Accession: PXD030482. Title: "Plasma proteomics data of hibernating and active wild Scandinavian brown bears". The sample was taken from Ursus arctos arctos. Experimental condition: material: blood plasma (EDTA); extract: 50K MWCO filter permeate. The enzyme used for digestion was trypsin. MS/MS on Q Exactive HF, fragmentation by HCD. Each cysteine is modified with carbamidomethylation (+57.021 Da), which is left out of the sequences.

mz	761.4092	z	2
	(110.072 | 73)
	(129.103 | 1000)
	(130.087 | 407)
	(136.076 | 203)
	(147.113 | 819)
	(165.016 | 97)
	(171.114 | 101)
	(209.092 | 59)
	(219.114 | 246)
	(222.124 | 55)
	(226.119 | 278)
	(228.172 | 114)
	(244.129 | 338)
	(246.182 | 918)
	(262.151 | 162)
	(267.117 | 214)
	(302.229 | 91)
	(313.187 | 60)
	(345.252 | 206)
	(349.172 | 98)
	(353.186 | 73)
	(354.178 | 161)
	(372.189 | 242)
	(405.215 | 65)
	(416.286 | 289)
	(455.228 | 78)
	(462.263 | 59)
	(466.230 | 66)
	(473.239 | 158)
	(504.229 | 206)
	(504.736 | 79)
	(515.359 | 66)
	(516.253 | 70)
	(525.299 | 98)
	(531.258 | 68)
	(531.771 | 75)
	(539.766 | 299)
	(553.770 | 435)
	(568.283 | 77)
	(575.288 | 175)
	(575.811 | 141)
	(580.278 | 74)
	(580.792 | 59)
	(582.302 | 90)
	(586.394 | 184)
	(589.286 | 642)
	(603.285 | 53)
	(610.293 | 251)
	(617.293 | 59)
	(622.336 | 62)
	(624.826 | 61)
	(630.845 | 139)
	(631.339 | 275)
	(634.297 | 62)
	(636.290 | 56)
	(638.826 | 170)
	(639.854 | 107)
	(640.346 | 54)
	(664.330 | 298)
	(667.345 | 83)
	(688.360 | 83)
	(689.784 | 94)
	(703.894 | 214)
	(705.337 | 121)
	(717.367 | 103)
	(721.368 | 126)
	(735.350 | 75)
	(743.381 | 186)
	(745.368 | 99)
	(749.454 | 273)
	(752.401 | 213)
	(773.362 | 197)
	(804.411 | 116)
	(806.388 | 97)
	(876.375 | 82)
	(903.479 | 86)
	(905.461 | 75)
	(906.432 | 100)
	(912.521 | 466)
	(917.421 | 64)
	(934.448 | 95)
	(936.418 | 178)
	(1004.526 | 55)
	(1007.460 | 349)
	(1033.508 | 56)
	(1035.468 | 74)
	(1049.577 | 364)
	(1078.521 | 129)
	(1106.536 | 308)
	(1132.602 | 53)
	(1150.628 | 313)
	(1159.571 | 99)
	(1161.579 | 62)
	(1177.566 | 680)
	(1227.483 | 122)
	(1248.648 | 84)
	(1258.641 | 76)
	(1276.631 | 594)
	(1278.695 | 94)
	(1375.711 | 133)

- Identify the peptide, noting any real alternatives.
  DKQTHYYAVAVVK
Assignment confidence: very strong, 99%

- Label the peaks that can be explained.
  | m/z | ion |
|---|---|
| 129.103 | y1-H2O |
| 246.182 | y2 |
| 147.113 | y1 |
| 1177.566 | b10 |
| 589.286 | b10²⁺ |
| 1276.631 | b11 |
| 912.521 | y8 |
| 553.770 | b9²⁺ |
| 130.087 | y1-NH3 |
| 1049.577 | y9 |
| 1007.460 | b8 |
| 244.129 | b2 |
| 1150.628 | y10 |
| 1106.536 | b9 |
| 416.286 | y4 |
| 226.119 | b2-H2O |
| 631.339 | y11-NH3²⁺ |
| 749.454 | y7 |
| 610.293 | b5 |
| 372.189 | b3 |
| 703.894 | y12²⁺ |
| 752.401 | p-H2O²⁺ |
| 345.252 | y3 |
| 504.229 | b8²⁺ |
| 136.076 | imm Y |
| 773.362 | b6 |
| 586.394 | y6 |
| 936.418 | b7 |
| 638.826 | b11²⁺ |
| 354.178 | b3-H2O |
| 473.239 | b4 |
| 575.811 | y10²⁺ |
| 630.845 | y11-H2O²⁺ |
| 1375.711 | b12 |
| 228.172 | y2-H2O |
| 639.854 | y11²⁺ |
| 171.114 | internal AV |
| 1159.571 | b10-H2O |
| 745.368 | a6 |
| 525.299 | y9²⁺ |
| 1278.695 | y11 |
| 582.302 | a5 |
| 688.360 | b12²⁺ |
| 455.228 | b4-H2O |
| 1258.641 | b11-H2O |
| 580.278 | b10-H2O²⁺ |
| 110.072 | imm H |
| 515.359 | y5 |
| 405.215 | internal YAVA |
| 1132.602 | y10-H2O |

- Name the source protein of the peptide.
  Serotransferrin (TF, A0A452RUE7, Ursus americanus), residues 109 to 121; the same sequence is also encoded elsewhere (other genes: 2).

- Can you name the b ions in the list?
  b2, b3, b4, b5, b6, b7, b8, b9, b10, b11 and b12.

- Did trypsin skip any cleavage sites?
  1 missed, following K2.